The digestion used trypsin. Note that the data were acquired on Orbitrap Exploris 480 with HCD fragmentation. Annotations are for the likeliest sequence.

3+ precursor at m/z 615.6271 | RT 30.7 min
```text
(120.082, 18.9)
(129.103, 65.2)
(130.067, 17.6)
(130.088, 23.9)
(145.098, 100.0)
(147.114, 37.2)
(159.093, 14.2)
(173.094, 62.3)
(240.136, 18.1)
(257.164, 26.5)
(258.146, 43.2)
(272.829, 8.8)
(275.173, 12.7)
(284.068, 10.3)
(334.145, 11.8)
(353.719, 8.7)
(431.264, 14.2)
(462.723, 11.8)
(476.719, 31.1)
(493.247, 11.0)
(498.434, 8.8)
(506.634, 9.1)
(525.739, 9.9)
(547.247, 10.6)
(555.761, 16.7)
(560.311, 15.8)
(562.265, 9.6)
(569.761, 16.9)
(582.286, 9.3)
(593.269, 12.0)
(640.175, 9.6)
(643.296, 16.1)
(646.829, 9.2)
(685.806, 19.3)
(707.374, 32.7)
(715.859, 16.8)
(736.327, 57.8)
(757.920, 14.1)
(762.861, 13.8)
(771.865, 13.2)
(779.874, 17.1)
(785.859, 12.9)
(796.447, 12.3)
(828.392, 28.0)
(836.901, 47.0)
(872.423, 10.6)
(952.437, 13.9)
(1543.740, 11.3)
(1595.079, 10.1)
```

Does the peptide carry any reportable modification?
No, there is none to report.

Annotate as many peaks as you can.
145.10: a_2, 129.10: y_1-H2O, 173.09: b_2, 736.33: b_12²⁺, 836.90: y_13²⁺, 258.15: y_2-NH3, 147.11: y_1, 707.37: y_6, 476.72: b_8²⁺, 828.39: y_13-NH3²⁺, 257.16: y_2-H2O, 130.09: y_1-NH3, 120.08: F immonium, 779.87: y_12²⁺, 569.76: b_9²⁺, 643.30: b_10²⁺, 560.31: y_5, 431.26: y_4, 159.09: W immonium, 952.44: b_8, 785.86: b_13²⁺, 275.17: y_2, 334.15: int FEG, 872.42: y_14²⁺, 646.83: y_10²⁺

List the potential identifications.
TANEHRNEWFEGVQK
Confidence: 0.99

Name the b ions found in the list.
b2, b8, b9, b10, b12 and b13.

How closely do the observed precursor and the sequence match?
Theoretical m/z = 615.6273, thus error = -0.4 ppm.

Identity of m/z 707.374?
What appears at m/z 707.374 is y_6, namely the last 6 residues (FEGVQK), charge 1+.

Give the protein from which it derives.
Uncharacterized protein LOC113496173 isoform X1 (LOC113496173, A0A7E5VRZ5), residues 842 to 856.